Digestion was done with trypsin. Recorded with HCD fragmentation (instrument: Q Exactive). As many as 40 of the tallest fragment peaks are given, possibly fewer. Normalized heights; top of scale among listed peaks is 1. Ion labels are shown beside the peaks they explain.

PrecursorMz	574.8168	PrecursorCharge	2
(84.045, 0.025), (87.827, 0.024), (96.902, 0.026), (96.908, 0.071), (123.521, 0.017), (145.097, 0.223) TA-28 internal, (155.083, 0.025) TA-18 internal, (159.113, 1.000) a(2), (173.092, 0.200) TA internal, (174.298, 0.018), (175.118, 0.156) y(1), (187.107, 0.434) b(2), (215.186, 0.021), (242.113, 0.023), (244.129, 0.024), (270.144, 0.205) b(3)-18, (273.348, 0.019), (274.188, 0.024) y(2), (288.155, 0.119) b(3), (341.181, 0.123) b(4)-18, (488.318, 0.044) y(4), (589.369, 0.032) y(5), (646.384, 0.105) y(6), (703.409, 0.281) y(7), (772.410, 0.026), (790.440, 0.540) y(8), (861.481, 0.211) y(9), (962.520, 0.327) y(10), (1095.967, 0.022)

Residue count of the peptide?
Residue count: 12.

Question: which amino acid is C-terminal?
Arginine, symbol R.

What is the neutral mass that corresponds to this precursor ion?
Multiplying (m/z − 1.00728) by 2 gives a neutral mass of 1147.619 Da.

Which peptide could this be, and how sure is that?
SVTASGGTTLVR (almost certain, 99%)

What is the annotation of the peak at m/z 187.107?
m/z 187.107, ion b(2), the first 2 residues (SV), charge 1+.

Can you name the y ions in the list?
y1, y2, y4, y5, y6, y7, y8, y9 and y10.

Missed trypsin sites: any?
None.

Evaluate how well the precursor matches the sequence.
Against the calculated m/z of 574.8171, the error is -0.6 ppm.